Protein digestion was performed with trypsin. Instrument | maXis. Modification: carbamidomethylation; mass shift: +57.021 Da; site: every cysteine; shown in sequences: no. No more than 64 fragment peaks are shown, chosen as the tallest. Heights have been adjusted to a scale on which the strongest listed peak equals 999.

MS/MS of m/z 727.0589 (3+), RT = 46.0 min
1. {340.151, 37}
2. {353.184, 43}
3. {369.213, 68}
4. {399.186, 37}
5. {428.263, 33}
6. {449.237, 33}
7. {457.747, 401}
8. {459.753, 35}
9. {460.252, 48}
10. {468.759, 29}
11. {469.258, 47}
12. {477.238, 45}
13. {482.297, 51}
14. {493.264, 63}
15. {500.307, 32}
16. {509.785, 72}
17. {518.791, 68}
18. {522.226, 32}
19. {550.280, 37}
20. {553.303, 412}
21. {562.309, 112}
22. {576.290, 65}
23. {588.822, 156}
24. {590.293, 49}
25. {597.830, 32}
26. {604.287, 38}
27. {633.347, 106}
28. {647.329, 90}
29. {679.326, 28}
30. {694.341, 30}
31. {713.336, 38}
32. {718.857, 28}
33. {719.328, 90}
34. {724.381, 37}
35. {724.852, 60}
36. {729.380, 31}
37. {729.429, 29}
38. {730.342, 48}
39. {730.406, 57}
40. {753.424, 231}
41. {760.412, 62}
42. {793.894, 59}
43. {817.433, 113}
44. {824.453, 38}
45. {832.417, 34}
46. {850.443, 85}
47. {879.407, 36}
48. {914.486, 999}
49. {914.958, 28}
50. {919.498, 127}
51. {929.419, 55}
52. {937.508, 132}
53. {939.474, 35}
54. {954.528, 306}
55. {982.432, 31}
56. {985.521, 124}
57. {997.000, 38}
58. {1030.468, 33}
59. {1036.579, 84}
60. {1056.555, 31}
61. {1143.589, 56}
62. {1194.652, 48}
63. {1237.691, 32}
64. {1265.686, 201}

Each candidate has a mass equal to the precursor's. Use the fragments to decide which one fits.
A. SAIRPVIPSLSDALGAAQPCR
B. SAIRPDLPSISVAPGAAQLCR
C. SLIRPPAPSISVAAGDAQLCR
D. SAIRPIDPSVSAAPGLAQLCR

D, which is SAIRPIDPSVSAAPGLAQLCR. Matched b and y ion counts: 2 for A, 7 for B, 2 for C and 21 for D.

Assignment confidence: firm, 99%
Fragment annotation:
m/z 399.186: int DPSV
m/z 428.263: b4
m/z 449.237: y8-NH3²⁺
m/z 457.747: y8²⁺
m/z 460.252: b9-H2O²⁺
m/z 469.258: b9²⁺
m/z 493.264: y9²⁺
m/z 509.785: b10-H2O²⁺
m/z 518.791: b10²⁺
m/z 553.303: b11-H2O²⁺
m/z 562.309: b11²⁺
m/z 576.290: y4
m/z 588.822: b12-H2O²⁺
m/z 597.830: b12²⁺
m/z 633.347: b13²⁺
m/z 647.329: y5
m/z 753.424: b7
m/z 760.412: y6
m/z 817.433: y7
m/z 914.486: y8
m/z 919.498: b9-H2O
m/z 937.508: b9
m/z 985.521: y9
m/z 1036.579: b10
m/z 1056.555: y10
m/z 1143.589: y11
m/z 1194.652: b12
m/z 1237.691: a13
m/z 1265.686: b13